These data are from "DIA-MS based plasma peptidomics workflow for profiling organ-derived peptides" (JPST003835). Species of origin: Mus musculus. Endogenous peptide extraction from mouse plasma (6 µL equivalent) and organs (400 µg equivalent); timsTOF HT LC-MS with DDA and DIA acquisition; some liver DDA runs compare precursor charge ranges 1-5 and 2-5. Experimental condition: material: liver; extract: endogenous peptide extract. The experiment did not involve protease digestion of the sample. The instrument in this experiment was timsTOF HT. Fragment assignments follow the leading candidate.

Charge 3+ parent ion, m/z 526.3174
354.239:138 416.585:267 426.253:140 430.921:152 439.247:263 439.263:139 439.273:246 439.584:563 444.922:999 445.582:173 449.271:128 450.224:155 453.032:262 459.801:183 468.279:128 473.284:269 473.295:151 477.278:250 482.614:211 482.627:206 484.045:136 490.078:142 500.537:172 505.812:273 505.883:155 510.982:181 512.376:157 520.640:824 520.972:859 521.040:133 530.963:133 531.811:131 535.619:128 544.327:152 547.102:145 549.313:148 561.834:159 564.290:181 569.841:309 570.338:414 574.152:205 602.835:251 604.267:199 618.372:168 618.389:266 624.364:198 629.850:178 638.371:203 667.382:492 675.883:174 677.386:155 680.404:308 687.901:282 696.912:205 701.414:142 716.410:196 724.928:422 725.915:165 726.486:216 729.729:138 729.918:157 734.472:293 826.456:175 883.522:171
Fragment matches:
m/z 439.263: y4
m/z 439.273: b4
m/z 449.271: b8^2
m/z 505.812: b9^2
m/z 520.640: p-17^3
m/z 520.972: p-17^3 M+1
m/z 569.841: b10^2
m/z 570.338: b10^2 M+1
m/z 618.372: b6-17
m/z 629.850: b11-17^2
m/z 638.371: b11^2
m/z 680.404: y6
m/z 687.901: y12-17^2
m/z 716.410: y13-17^2
m/z 724.928: y13^2
m/z 734.472: b7
m/z 826.456: y7-17
Best match: KGPRPVVYLQHGLL
Estimated confidence: 99%
Molecular formula: C74H121N21O17
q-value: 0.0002
Source protein: Lysosomal acid lipase/cholesteryl ester hydrolase (Lipa, Q9Z0M5)
Location: 74-87
Order not shown by the fragments: G2-R4, P5-V7, G12-L14